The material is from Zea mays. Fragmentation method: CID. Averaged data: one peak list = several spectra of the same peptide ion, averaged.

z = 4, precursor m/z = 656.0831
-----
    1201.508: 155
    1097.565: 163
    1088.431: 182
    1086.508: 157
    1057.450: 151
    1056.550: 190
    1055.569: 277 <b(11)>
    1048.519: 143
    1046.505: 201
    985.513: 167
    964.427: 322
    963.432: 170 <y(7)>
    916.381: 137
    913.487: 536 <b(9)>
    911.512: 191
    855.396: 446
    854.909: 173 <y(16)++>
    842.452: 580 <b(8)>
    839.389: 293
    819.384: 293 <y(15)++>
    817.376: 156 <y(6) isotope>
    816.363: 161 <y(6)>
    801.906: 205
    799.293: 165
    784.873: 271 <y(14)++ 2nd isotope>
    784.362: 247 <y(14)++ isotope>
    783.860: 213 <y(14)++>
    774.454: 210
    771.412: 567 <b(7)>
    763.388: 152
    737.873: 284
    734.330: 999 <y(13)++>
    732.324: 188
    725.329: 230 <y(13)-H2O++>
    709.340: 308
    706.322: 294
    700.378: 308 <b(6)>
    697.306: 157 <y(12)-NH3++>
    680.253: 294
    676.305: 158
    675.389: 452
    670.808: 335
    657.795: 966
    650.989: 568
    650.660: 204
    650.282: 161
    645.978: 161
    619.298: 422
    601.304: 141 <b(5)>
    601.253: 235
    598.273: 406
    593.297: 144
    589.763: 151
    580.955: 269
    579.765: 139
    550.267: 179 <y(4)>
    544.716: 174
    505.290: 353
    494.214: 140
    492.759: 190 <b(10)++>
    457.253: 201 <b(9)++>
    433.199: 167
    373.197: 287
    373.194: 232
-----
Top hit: KITEEVAAAAAVGAGGYVFHEHHEK
ID confidence: probable
Modifications: none | Calculated mass: 2620.3034 Da | Residues whose order the peaks leave open: K1-E5, G13-V18, H20-E21, H22-K25